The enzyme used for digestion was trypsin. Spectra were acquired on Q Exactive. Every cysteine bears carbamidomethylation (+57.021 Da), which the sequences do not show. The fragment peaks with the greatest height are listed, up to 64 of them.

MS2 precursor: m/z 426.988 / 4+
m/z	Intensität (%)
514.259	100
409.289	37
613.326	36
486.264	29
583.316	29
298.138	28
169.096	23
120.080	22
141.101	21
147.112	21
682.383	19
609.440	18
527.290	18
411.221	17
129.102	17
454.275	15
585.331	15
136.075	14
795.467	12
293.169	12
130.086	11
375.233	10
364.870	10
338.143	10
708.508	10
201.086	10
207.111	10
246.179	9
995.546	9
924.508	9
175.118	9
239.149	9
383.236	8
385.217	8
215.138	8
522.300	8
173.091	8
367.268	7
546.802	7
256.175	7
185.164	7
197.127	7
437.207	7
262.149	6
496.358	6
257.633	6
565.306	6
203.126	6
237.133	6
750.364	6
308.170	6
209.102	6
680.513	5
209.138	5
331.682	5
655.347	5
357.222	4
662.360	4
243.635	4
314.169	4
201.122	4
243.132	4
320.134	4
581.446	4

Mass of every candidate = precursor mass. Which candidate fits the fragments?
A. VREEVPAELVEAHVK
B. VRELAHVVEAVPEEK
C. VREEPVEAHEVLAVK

Option: A; peptide: VREEVPAELVEAHVK. Looking at matched b and y ions, we get 16 for A, 3 for B and 8 for C.

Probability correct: 99%
Ions assigned: 514.26 = b4 | 613.33 = b5 | 486.26 = a4 | 583.32 = y5 | 298.14 = internal PAE | 169.10 = internal PA | 120.08 = b2-NH3++ | 141.10 = internal PA-CO | 147.11 = y1 | 682.38 = y6 | 411.22 = internal PAEL | 129.10 = y1-H2O | 454.28 = y4 | 585.33 = a5 | 795.47 = y7 | 130.09 = y1-NH3 | 364.87 = y10+++ | 338.14 = internal EAH | 201.09 = internal AE | 246.18 = y2 | 995.55 = y9 | 924.51 = y8 | 239.15 = b2-NH3 | 383.24 = y3 | 385.22 = b3 | 215.14 = internal EL-CO | 173.09 = internal AE-CO | 546.80 = y10++ | 256.18 = b2 | 197.13 = internal VP | 257.63 = b4++ | 565.31 = y5-H2O | 237.13 = internal HV | 308.17 = internal AHV | 209.10 = internal AH | 209.14 = internal HV-CO | 357.22 = a3 | 314.17 = internal AEL | 243.13 = internal EL | 320.13 = internal EAH-H2O